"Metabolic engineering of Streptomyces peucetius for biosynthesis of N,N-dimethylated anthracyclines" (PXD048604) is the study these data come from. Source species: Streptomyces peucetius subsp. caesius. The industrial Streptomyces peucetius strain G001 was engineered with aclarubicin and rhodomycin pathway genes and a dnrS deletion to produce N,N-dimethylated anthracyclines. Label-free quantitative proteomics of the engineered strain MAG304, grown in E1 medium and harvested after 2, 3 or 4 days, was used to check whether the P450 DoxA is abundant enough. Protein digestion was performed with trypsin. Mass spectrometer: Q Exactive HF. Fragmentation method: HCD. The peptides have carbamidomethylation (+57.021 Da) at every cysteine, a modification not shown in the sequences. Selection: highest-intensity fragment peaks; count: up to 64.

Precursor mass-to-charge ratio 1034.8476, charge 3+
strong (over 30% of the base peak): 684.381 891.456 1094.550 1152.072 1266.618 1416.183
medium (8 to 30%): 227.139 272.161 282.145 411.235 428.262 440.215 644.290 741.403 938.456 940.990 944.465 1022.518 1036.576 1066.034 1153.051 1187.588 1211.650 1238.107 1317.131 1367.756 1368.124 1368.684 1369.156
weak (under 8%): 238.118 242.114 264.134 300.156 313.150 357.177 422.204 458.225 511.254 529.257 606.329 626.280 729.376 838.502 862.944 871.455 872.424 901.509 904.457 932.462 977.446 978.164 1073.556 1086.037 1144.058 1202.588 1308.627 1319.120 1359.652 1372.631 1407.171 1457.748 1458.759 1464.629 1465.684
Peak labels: 428.26 y4; 684.38 y6 +QQ; 741.40 y7 +G; 904.46 y8 +Y; 1211.65 y11 +PPL; 606.33 y11^2; 1367.76 y12 +R; 862.94 y16^2; 891.46 y17^2 +G; 940.99 y18^2 +V; 1022.52 y19^2 +Y; 1066.03 y20^2 +S; 1094.55 y21^2 +G; 1152.07 y22^2 +D; 1187.59 y23^2 +A; 1238.11 y24^2 +T; 1266.62 y25^2 +G; 1317.13 y26^2 +T; 1416.18 y28^2 +PT; 944.47 y28^3; 272.16 b3 +TAV; 729.38 b8; 411.24 y4-NH3; 932.46 y18-NH3^2; 1086.04 y21-NH3^2; 1308.63 y26-NH3^2; 1407.17 y28-H2O^2; 282.15 internal PTT-H2O; 300.16 internal PTT; 357.18 internal PTTG; 458.23 internal PTTGT
Plausible peptides:
1. TAVPTTGTADGSYVGGGQDRPPLYGQQPGVR, 0.99
Modifications: none; Chemical formula: C133H208N40O46; Precursor neutral mass: 3101.521 Da; Order not shown by the fragments: T1-V3, P4-T5, G16-D19, P21-L23, P28-R31